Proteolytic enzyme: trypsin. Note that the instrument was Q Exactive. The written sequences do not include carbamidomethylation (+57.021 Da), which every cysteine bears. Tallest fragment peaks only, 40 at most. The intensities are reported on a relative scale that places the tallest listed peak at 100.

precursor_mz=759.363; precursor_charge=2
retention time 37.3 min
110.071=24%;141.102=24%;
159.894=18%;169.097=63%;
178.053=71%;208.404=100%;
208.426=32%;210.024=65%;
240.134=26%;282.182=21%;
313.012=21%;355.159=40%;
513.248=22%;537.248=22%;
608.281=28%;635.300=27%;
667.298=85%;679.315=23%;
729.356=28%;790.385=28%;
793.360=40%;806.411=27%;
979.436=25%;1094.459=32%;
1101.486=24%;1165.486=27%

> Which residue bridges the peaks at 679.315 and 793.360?
The gap is 114.045, which matches asparagine (N), residue mass 114.043.

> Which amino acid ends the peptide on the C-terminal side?
Arginine, symbol R.

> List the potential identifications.
- ALPAADWNAASGAM[+15.9949]R	99%

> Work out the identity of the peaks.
[(667.298, "y13(2+)"), (793.360, "y8"), (355.159, "internal PAAD"), (1094.459, "y10"), (729.356, "y8-CH4SO"), (608.281, "y6"), (635.300, "y13-CH4SO(2+)"), (1165.486, "y11"), (240.134, "internal PAA"), (979.436, "y9"), (679.315, "y7"), (537.248, "y5"), (282.182, "b3")]